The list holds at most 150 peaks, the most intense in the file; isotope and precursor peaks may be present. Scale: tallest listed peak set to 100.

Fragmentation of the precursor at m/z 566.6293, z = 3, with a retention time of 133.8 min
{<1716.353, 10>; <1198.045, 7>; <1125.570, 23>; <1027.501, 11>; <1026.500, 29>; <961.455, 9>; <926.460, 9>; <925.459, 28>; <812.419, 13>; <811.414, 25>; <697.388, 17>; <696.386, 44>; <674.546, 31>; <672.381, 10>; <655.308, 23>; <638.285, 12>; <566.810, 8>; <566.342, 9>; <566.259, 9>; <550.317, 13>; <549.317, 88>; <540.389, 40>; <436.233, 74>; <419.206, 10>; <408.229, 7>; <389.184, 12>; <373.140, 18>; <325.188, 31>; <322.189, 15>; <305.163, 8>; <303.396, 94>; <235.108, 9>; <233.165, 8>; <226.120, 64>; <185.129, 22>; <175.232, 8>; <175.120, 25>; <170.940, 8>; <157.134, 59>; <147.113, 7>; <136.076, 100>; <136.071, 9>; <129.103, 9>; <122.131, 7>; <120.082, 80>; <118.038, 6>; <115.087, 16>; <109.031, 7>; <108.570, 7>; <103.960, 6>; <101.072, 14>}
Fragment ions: 101.072 immonium Q | 120.082 immonium F | 136.076 immonium Y | 157.134 a2 | 175.120 y1 | 185.129 b2 | 226.120 PQ internal | 305.163 y2-17 | 322.189 y2 | 325.188 PQV internal | 389.184 YPQ internal | 419.206 y3-17 | 436.233 y3 | 549.317 y4 | 550.317 y4 M+1 | 655.308 PQVTND internal | 672.381 b6 | 696.386 y5 | 697.388 y5 M+1 | 811.414 y6 | 812.419 y6 M+1 | 925.459 y7 | 926.460 y7 M+1 | 1026.500 y8 | 1027.501 y8 M+1 | 1125.570 y9
Proposed peptide: ALYPQVTNDFLNFR
Conf.: 99%
PTMs: none
Chemical formula: C79H116N20O22
Theoretical neutral mass: 1696.8573 Da
Mass error: +5.2 ppm
Matched intensity: 70%
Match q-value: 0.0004
Precursor neutral mass: 1696.866 Da
Peptide ends: one end was not made by the enzyme
Residues the ladder does not order: A1-L2, Y3-Q5

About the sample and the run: Sample species: Drosophila melanogaster. Enzyme used for proteolysis: trypsin. Fragmentation by HCD.